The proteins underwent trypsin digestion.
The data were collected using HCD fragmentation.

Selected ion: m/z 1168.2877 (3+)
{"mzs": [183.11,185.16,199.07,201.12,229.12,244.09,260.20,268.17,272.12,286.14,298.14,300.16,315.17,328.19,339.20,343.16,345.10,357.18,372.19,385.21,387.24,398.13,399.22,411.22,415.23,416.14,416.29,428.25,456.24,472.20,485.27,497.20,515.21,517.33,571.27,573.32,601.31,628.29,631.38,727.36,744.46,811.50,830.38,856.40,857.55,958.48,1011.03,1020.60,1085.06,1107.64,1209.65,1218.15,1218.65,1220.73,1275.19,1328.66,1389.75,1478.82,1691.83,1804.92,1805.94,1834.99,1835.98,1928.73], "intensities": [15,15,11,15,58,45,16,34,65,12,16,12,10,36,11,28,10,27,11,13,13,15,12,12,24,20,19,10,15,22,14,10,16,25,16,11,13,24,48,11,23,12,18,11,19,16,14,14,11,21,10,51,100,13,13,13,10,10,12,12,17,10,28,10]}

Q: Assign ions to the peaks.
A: 260.20: y2, 416.29: y4, 517.33: y5, 631.38: y6, 744.46: y7, 857.55: y8, 1020.60: y9, 1107.64: y10, 1220.73: y11, 1834.99: y17, 1011.03: y18^2, 1218.15: y22^2, 272.12: b3, 385.21: b4, 628.29: b7, 727.36: b8, 856.40: b9, 244.09: internal DGA, 268.17: internal IPG, 286.14: internal IDG, 300.16: internal AVE, 328.19: internal DVI, 343.16: internal DGAV, 357.18: internal IDGA, 372.19: internal NTGV, 399.22: internal AVEV, 415.23: internal PGLF, 601.31: internal PGLFW, 1218.65: y22^2+i

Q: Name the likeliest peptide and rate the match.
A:
1. GDVIDGAVEVIPGLFWGGDKEQLSYLINTGVIK [confident]

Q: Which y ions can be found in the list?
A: y2, y4, y5, y6, y7, y8, y9, y10, y11, y17, y18 and y22.

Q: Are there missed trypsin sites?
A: 1 skipped, after K20.

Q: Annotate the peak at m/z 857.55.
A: That's y8 at m/z 857.55, in other words the last 8 residues (LINTGVIK), charge 1+.

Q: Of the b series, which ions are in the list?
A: b3, b4, b7, b8 and b9.